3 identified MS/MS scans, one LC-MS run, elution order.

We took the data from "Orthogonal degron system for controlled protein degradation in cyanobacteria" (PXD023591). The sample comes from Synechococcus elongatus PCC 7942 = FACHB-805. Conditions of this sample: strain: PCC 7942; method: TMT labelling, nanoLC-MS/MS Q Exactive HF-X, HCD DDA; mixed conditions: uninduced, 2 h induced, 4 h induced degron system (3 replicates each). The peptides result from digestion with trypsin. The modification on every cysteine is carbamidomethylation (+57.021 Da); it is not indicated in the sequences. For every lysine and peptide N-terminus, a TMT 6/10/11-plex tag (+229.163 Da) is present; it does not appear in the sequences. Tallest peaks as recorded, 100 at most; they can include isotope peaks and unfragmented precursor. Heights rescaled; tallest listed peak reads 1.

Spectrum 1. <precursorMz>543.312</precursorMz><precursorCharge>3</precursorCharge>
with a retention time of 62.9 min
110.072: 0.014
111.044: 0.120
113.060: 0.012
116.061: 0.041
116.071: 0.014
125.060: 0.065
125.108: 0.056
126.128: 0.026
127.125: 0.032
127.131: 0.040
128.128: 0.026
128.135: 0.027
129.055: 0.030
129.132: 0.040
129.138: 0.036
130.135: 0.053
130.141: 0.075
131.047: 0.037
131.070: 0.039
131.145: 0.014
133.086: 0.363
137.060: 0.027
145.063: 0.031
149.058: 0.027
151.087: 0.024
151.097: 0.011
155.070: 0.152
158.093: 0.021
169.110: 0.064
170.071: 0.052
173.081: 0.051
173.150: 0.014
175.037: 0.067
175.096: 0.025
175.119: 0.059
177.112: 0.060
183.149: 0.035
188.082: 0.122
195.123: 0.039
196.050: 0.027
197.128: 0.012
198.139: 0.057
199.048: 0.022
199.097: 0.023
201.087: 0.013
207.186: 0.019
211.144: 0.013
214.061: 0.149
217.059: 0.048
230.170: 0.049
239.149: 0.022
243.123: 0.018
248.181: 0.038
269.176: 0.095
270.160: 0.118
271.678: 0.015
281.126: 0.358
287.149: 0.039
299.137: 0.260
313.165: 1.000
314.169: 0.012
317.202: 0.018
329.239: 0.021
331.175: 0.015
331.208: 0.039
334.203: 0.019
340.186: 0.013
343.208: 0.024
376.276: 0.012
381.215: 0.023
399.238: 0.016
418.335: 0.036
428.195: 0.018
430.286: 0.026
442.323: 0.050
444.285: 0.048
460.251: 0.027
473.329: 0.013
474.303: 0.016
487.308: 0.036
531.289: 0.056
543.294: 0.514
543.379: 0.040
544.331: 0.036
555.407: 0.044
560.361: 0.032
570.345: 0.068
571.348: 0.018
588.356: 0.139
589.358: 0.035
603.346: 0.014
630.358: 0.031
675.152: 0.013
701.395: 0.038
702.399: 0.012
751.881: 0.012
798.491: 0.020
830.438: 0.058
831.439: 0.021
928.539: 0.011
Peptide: SLGTPIEAVAEGVR
Probability correct: 0.90
Calculated mass: 1626.9144 Da
Explained intensity: 19%
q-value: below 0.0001
Matched peaks:
588.356  b4
130.141  reporter ion
570.345  b4-H2O
175.119  y1
830.438  y8
531.289  y5
130.135  reporter ion
230.170  cleaved tag
129.132  reporter ion
127.131  reporter ion
331.208  y3
701.395  y7
129.138  reporter ion
487.308  b3
589.358  b4 isotope
127.125  reporter ion
560.361  a4
630.358  y6
460.251  y4
128.135  reporter ion
128.128  reporter ion
126.128  reporter ion
430.286  b2
381.215  y11 3+
158.093  y1-NH3
831.439  y8 isotope
798.491  b6
571.348  b4-H2O isotope
317.202  b1
131.145  reporter ion
702.399  y7 isotope

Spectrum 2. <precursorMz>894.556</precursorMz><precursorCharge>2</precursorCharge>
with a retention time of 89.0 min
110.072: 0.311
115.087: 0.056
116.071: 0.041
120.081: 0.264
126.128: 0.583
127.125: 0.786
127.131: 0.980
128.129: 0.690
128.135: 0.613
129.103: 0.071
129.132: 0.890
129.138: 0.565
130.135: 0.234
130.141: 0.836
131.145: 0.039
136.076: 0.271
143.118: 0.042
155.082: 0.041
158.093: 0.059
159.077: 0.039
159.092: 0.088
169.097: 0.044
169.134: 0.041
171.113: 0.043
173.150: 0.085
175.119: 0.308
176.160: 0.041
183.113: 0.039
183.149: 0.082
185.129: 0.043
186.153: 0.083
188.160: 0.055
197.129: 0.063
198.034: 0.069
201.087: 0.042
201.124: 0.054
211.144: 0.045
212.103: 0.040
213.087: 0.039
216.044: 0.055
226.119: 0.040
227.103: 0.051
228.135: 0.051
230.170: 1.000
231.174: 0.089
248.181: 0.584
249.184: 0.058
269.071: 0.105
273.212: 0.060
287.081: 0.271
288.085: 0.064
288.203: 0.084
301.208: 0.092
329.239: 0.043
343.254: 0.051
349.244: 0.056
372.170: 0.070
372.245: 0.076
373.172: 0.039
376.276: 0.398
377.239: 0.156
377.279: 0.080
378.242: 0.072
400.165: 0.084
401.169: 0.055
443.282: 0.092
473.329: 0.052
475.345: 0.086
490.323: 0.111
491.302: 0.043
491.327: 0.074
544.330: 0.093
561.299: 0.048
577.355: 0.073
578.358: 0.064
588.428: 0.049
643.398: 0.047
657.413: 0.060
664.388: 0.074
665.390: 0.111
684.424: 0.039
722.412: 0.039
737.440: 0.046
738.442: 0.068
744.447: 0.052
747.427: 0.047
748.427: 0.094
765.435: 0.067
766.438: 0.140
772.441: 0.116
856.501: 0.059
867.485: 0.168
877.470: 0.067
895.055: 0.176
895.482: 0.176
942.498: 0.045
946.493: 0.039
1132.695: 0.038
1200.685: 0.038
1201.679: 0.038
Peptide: AAATISANSALIVK
Probability correct: 0.90
Calculated mass: 1787.0922 Da
Explained intensity: 56%
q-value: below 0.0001
Matched peaks:
230.170  cleaved tag
127.131  reporter ion
129.132  reporter ion
130.141  reporter ion
127.125  reporter ion
128.129  reporter ion
128.135  reporter ion
126.128  reporter ion
129.138  reporter ion
376.276  y1
130.135  reporter ion
544.330  b4
301.208  b1
443.282  b3
231.174  cleaved tag isotope
475.345  y2
377.279  y1 isotope
372.245  b2
657.413  b5
273.212  a1
744.447  b6
588.428  y3
131.145  reporter ion
1200.685  b11
1201.679  b11 isotope

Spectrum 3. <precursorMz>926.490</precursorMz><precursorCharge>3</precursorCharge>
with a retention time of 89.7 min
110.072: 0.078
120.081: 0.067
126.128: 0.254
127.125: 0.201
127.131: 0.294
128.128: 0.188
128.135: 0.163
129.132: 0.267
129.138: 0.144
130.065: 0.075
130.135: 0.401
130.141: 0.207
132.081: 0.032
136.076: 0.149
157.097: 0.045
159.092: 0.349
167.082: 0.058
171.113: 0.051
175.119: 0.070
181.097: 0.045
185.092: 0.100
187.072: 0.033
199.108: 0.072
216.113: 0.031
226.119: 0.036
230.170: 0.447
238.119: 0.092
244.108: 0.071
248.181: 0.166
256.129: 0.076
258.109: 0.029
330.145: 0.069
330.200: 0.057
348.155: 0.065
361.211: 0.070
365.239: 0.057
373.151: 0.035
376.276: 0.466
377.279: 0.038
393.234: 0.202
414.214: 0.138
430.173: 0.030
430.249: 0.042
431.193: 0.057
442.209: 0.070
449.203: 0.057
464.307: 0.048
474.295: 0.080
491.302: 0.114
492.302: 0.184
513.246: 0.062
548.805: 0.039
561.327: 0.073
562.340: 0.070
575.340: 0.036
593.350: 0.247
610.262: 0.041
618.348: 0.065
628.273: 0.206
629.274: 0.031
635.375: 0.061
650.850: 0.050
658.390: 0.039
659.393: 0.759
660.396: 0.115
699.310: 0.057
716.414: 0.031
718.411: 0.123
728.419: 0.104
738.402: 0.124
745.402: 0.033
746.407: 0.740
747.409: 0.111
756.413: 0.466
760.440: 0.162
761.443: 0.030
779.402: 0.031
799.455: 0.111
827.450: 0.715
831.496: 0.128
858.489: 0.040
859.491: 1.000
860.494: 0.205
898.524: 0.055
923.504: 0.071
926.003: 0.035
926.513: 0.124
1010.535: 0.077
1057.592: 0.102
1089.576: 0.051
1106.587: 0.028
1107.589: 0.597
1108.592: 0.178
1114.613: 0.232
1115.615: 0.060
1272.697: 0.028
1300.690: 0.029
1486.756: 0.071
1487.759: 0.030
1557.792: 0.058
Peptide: MLSGQLPTGWADALPSYTPADK
Probability correct: 0.99
Calculated mass: 2776.4511 Da
Explained intensity: 74%
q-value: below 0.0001
Matched peaks:
859.491  b6
659.393  y4
746.407  b5
1107.589  y8
376.276  y1
230.170  cleaved tag
130.135  reporter ion
159.092  W immonium
127.131  reporter ion
129.132  reporter ion
126.128  reporter ion
1114.613  b9
130.141  reporter ion
628.273  int(PTGWAD)
860.494  b6 isotope
127.125  reporter ion
128.128  reporter ion
1108.592  y8 isotope
128.135  reporter ion
760.440  y5
136.076  Y immonium
129.138  reporter ion
831.496  a6
718.411  a5
660.396  y4 isotope
491.302  y2
747.409  b5 isotope
1057.592  b8
185.092  int(PS)
238.119  int(PTG-H2O)
474.295  b2
1010.535  y7
256.129  int(PTG)
561.327  b3
199.108  int(PT)
244.108  int(GW)
923.504  y6
1486.756  b12
562.340  y3
361.211  b1
442.209  int(PTGW)
330.145  int(PSY-H2O)
618.348  b4
348.155  int(PSY)
513.246  int(PTGWA)
1115.615  b9 isotope
167.082  int(PS-H2O)
1557.792  b13
330.200  y4 2+
449.203  int(PSYT)
1089.576  y8-H2O
171.113  int(PT-CO)
157.097  int(PS-CO)
181.097  int(PT-H2O)
377.279  y1 isotope
373.151  int(WAD)
187.072  int(AD)
629.274  int(PTGWAD) isotope
216.113  int(GW-CO)
430.173  int(GWAD)
1487.759  b12 isotope
761.443  y5 isotope
258.109  int(ADA)
1300.690  b10
1272.697  a10